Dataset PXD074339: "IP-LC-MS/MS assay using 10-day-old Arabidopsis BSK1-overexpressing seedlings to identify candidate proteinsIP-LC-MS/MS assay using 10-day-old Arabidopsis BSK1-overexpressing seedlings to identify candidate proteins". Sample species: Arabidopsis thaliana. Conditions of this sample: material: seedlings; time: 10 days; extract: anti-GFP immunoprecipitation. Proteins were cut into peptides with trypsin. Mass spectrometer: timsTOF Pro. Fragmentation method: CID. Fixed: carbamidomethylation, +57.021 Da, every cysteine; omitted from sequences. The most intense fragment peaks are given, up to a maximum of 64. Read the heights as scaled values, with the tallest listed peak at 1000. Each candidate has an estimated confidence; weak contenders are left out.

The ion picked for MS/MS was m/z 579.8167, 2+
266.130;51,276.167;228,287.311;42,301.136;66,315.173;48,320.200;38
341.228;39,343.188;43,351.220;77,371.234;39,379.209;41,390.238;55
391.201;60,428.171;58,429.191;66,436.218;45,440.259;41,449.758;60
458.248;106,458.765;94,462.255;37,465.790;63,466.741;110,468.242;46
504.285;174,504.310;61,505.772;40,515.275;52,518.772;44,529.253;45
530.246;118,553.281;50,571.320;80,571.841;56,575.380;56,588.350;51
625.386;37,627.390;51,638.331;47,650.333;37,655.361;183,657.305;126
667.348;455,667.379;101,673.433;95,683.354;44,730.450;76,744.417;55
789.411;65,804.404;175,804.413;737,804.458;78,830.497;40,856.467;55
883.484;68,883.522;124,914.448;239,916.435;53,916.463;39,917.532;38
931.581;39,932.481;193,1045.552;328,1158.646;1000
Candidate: LLQHYIDTR
Match confidence: 0.99
PTMs: none
Elemental formula: C52H83N15O15
Calculated mass: 1157.6193 Da
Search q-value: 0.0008
Order not fixed by the main ion series: T8-R9
Ions assigned:
266.130;51 ?,276.167;228 y2,287.311;42 ?,301.136;66 ?,315.173;48 ?,320.200;38 ?
341.228;39 ?,343.188;43 ?,351.220;77 ?,371.234;39 ?,379.209;41 ?,390.238;55 ?
391.201;60 y3,428.171;58 ?,429.191;66 int(QHY),436.218;45 ?,440.259;41 ?,449.758;60 ?
458.248;106 ?,458.765;94 ?,462.255;37 ?,465.790;63 ?,466.741;110 y7^2,468.242;46 ?
504.285;174 y4,504.310;61 ?,505.772;40 ?,515.275;52 ?,518.772;44 ?,529.253;45 ?
530.246;118 ?,553.281;50 ?,571.320;80 precursor-NH3^2,571.841;56 ?,575.380;56 ?,588.350;51 ?
625.386;37 ?,627.390;51 ?,638.331;47 b5-NH3,650.333;37 y5-NH3,655.361;183 b5,657.305;126 ?
667.348;455 y5,667.379;101 ?,673.433;95 ?,683.354;44 ?,730.450;76 ?,744.417;55 ?
789.411;65 ?,804.404;175 y6,804.413;737 ?,804.458;78 ?,830.497;40 ?,856.467;55 ?
883.484;68 b7,883.522;124 ?,914.448;239 y7-H2O,916.435;53 ?,916.463;39 ?,917.532;38 ?
931.581;39 ?,932.481;193 y7,1045.552;328 y8,1158.646;1000 ?